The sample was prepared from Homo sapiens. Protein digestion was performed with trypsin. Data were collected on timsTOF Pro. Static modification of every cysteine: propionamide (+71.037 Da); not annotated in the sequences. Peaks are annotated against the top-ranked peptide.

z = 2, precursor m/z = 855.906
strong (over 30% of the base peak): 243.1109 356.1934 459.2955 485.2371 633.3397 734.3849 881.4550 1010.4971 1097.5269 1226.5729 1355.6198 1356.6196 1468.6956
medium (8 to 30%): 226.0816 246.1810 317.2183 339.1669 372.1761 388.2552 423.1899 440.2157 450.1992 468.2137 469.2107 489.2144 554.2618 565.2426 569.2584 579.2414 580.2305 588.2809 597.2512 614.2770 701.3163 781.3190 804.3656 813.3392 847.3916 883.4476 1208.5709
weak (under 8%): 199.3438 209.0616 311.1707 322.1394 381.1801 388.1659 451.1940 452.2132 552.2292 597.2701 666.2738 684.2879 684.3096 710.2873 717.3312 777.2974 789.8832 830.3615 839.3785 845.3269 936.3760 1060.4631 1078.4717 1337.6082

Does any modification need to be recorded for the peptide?
No modifications to list.

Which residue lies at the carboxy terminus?
K = lysine.

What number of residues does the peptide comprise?
The peptide is 15 residues long.

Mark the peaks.
246.1810,y2
317.2183,y3
388.2552,y4
459.2955,y5
633.3397,y6
734.3849,y7
881.4550,y8
1010.4971,y9
1097.5269,y10
1226.5729,y11
1355.6198,y12
1468.6956,y13
243.1109,b2
356.1934,b3
485.2371,b4
614.2770,b5
701.3163,b6
830.3615,b7
1078.4717,b9
1208.5709,y11-H2O
1337.6082,y12-H2O
789.8832,y14-H2O++
226.0816,b2-NH3
339.1669,b3-NH3
468.2137,b4-NH3
597.2512,b5-NH3
684.2879,b6-NH3
1060.4631,b9-H2O
847.3916,p-NH3++
372.1761,internal LEE
388.1659,internal CAAA
1356.6196,y12 iso1

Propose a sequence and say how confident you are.
NQLEESEFTCAAAVK (0.99)